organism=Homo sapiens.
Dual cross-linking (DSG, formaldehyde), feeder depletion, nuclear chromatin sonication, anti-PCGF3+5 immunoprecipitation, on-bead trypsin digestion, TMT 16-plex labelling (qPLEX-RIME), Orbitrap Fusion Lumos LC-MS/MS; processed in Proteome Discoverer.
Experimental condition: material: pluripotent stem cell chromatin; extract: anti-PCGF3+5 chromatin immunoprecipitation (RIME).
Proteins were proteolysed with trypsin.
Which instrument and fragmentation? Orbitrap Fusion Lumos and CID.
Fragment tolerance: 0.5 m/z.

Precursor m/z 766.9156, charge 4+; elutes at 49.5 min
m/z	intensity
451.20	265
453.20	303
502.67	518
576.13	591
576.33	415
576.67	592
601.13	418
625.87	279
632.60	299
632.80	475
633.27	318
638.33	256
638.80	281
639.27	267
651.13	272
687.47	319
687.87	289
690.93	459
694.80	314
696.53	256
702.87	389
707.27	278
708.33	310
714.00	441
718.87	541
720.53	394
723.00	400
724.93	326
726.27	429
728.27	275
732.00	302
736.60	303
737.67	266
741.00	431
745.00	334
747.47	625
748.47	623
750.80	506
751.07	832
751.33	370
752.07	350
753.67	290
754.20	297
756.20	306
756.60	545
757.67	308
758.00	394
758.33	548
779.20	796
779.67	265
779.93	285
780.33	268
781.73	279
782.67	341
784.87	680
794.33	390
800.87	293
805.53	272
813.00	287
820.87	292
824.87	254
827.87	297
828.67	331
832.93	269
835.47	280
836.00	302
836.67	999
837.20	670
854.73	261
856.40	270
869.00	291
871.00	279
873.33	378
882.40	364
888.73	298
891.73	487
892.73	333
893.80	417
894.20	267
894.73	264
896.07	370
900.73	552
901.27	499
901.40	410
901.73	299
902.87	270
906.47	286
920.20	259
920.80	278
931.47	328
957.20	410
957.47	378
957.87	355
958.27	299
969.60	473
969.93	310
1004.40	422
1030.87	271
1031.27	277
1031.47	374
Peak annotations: 751.07: y11++, 779.67: y12++, 837.20: y13++, 901.27: y14++, 957.47: y15++, 1031.27: y16++
Match: [+304.2071]-AGVK[+114.0317]MVM[+15.9949]IQDGPQNTGADK[+304.2071]PLR (probable)
PTMs: a TMTpro tag on the N-terminus, glutarylation on K4, oxidation on M7 and a TMTpro tag on K19
Calculated mass: 3063.6342 Da
Precursor error: -0.3 ppm
Explained intensity: 8%
Backbone bonds with an ion: 6 of 21
Protein match: Far upstream element-binding protein 1 (FUBP1, Q96AE4)
Taxon: Homo sapiens